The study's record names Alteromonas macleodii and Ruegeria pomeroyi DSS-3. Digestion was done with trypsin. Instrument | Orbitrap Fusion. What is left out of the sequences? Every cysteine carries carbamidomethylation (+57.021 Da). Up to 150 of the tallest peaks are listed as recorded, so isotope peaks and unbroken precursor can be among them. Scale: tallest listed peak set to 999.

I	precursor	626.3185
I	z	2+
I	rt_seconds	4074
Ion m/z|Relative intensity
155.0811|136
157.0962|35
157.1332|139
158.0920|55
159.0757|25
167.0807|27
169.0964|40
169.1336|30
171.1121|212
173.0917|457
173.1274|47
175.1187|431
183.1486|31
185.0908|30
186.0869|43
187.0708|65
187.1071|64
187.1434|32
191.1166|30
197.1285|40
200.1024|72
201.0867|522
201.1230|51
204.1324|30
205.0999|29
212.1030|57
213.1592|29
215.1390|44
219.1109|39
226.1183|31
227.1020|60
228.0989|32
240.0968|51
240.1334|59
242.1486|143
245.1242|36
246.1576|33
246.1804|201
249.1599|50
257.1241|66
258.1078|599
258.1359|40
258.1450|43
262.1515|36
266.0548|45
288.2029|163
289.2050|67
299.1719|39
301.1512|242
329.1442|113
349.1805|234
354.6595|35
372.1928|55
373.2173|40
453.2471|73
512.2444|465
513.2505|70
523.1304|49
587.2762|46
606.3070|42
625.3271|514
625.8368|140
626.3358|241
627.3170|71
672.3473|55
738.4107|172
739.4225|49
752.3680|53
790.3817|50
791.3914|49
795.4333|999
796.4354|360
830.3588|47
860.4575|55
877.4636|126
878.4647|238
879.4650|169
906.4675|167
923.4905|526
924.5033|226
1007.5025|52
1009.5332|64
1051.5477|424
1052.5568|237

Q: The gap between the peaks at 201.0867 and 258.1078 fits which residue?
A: The spacing comes out at 57.0211. That corresponds to glycine (G), residue mass 57.0215.

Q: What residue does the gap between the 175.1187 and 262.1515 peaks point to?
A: The match is serine (S): gap 87.0328, residue mass 87.0320.

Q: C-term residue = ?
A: Arginine (R)

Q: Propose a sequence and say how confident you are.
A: {"AEGAQGLLYSSR": "99%"}

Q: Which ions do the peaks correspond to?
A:
- 158.0920: y1-NH3
- 159.0757: EG-CO internal
- 171.1121: GL internal
- 173.0917: a2
- 175.1187: y1
- 186.0869: QG internal
- 187.0708: EG internal
- 200.1024: AQ internal
- 201.0867: b2
- 240.0968: b3-H2O
- 245.1242: y2-NH3
- 257.1241: GAQ internal
- 258.1078: b3
- 262.1515: y2
- 299.1719: QGL internal
- 301.1512: a4
- 329.1442: b4
- 349.1805: y3
- 453.2471: y8-H2O++
- 512.2444: y4
- 513.2505: y4 M+1
- 738.4107: y6
- 795.4333: y7
- 796.4354: y7 M+1
- 906.4675: y8-NH3
- 923.4905: y8
- 1051.5477: y10
- 1052.5568: y10 M+1

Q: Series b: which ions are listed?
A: b2, b3 and b4.